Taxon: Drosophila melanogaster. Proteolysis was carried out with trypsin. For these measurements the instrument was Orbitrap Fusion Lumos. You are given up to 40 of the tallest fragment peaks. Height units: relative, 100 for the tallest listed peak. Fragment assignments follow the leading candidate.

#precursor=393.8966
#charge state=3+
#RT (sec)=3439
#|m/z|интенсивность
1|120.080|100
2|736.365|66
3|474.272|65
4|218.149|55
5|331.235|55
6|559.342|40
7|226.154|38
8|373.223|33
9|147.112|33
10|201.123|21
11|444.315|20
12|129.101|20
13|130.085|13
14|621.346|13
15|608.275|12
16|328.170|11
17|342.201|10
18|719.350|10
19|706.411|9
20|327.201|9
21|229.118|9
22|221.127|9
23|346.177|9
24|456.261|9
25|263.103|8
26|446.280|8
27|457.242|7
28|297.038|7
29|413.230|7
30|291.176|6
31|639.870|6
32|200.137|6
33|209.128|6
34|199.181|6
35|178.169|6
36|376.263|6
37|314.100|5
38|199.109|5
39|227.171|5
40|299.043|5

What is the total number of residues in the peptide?
10 residues long.

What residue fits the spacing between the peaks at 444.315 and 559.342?
Delta = 115.027; match: aspartate (D) (residue mass 115.027).

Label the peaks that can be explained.
F immonium	120.080
y1-H2O	129.101
y1-NH3	130.085
y1	147.112
int. PT	199.109
y2-H2O	200.137
y2-NH3	201.123
b2-NH3	209.128
y2	218.149
b2	226.154
int. DI	229.118
int. FD	263.103
b3	327.201
y3	331.235
int. DIL	342.201
int. PTF	346.177
y4	444.315
b4-H2O	456.261
b4-NH3	457.242
b4	474.272
y5	559.342
b5	621.346
y6	706.411
b6-NH3	719.350
b6	736.365

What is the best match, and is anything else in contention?
KPTFFDILAK
Est. probability: 99%

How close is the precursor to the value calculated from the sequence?
The expected m/z is 393.8973, making the error -1.7 ppm.